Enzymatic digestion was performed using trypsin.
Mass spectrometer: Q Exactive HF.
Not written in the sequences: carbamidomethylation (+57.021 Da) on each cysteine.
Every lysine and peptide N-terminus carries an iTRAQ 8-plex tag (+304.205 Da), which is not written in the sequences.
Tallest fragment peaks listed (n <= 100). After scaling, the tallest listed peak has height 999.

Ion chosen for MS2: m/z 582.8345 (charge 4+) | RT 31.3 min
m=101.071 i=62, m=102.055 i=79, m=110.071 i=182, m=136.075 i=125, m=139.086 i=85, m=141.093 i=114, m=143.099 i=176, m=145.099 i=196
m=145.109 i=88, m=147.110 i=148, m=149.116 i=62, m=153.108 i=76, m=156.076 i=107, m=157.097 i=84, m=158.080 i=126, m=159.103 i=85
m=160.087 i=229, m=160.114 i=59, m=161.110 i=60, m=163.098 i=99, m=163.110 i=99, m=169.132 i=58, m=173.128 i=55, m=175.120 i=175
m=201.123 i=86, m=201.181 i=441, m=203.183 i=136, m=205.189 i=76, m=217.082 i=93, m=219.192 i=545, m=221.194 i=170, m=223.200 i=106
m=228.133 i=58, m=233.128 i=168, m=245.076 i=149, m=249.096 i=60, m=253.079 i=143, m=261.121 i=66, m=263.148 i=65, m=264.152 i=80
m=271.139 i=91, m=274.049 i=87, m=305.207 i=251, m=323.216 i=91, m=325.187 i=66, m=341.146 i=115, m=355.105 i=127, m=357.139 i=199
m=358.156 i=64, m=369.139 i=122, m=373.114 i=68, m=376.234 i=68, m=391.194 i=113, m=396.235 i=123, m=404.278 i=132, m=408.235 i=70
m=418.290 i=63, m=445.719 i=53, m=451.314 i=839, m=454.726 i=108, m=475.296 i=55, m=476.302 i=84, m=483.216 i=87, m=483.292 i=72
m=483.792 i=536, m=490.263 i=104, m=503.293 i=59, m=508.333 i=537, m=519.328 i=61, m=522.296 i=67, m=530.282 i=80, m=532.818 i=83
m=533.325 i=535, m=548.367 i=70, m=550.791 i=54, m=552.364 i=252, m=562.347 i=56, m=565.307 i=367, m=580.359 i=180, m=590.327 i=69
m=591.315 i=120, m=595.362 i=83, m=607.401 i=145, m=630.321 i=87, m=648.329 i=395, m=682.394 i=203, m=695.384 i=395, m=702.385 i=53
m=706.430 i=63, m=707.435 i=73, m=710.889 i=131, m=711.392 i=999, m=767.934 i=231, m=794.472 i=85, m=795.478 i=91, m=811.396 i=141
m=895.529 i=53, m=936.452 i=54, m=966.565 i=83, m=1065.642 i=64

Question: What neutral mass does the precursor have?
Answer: 2327.309 Da, found by subtracting 1.00728 from the m/z and multiplying the difference by 4.

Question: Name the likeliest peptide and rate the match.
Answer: GKGDVPGSDLVDEK (99%)

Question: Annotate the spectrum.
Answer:
Imm-E: 102.06
internal PGSD: 357.14
y1+: 451.31
b4++: 483.79
b5++: 533.33
y2-H2O+: 562.35
y2+: 580.36
y3+: 695.38
b9-H2O++: 702.39
b9++: 711.39
b10++: 767.93
b4+: 966.57
b5+: 1065.64

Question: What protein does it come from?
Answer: serine--tRNA ligase (C7M84_022485, A0A423U6I5), residues 250 to 263.

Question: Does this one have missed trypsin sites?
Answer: Missed sites: 1, after K2.

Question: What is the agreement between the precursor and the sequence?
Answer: The error is -0.5 ppm, given a calculated m/z of 582.8348.

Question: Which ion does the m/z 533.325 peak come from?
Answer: At m/z 533.325: b5++, corresponding to the first 5 residues (GKGDV), charge 2+.